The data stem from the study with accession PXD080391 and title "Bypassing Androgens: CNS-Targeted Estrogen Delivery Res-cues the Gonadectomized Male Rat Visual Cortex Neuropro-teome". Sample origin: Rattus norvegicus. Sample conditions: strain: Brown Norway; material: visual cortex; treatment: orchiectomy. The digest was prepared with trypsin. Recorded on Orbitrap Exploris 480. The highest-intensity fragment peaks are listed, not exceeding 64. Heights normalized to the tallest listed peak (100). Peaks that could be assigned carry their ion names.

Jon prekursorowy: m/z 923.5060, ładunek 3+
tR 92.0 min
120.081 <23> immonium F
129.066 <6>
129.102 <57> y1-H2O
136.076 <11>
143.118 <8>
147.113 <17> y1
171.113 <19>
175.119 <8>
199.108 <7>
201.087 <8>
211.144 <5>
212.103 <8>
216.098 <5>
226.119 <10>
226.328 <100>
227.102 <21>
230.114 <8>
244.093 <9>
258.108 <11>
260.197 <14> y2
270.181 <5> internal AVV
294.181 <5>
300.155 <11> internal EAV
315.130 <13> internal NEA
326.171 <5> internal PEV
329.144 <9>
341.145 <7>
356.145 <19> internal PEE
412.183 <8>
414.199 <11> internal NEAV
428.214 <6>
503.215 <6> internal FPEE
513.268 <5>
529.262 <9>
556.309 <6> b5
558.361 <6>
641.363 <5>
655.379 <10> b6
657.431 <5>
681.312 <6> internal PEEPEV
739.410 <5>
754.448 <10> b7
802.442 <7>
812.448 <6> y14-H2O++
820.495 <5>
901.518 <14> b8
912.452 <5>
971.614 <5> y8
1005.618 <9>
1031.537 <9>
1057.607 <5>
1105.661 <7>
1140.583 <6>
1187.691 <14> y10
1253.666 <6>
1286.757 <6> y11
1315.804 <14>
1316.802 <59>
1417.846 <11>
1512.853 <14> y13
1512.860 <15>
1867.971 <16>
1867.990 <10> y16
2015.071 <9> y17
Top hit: IKNEAVVFPEEPEVSEELKDLILK - fairly confident
Modified residues: none
Monoisotopic mass: 2767.4895 Da
Error: +2.4 ppm
Explained intensity: 37%
Backbone bonds with an ion: 10 of 23
Protein: Calcium/calmodulin-dependent protein kinase kinase 1 (Camkk1, P97756)
Order not shown by the fragments: I1-A5, P9-E11, P12-E13, S15-E16, E17-I22